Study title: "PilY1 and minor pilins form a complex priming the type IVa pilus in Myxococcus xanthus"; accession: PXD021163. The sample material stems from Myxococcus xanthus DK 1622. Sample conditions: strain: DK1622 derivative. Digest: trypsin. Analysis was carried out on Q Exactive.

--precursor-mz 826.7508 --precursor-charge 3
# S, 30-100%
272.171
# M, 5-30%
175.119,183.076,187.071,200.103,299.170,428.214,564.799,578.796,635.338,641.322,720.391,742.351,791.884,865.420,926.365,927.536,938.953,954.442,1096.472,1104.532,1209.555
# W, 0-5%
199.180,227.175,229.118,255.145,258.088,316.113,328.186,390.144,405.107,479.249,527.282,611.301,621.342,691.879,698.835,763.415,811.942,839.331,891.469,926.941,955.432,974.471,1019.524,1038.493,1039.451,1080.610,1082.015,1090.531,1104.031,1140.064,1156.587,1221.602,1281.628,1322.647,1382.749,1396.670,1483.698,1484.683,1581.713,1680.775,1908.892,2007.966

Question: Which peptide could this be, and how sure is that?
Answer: AQVEVVHQAGHLLGLSYC(cam)EDPR 90%

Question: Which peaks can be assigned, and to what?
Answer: y(1) +R 175.119, y(2) +P 272.171, y(6) 839.331, y(7) +S 926.365, y(8) +L 1039.451, y(9) +G 1096.472, y(10) +L 1209.555, y(11) +L 1322.647, y(16)^2+ 926.941, y(19)^2+ +EVV 1090.531, y(20)^2+ +V 1140.064, b(2) +AQ 200.103, b(3) +V 299.170, b(4) +E 428.214, b(5) +V 527.282, b(7) +VH 763.415, b(8) +Q 891.469, b(10) +AG 1019.524, b(11) +H 1156.587, b(11)^2+ 578.796, b(12)^2+ +L 635.338, b(13) +L 1382.749, b(13)^2+ 691.879, b(14)^2+ +G 720.391, b(20)^2+ 1104.031, y(2)-NH3 255.145, y(19)-NH3^2+ 1082.015, b(2)-NH3 183.076, b(16)-NH3^2+ 811.942, LL-CO internal 199.180, LL internal 227.175, VE internal 229.118, VEV internal 328.186, C(cam)ED internal 405.107, b(20)^2+ 13C 1104.532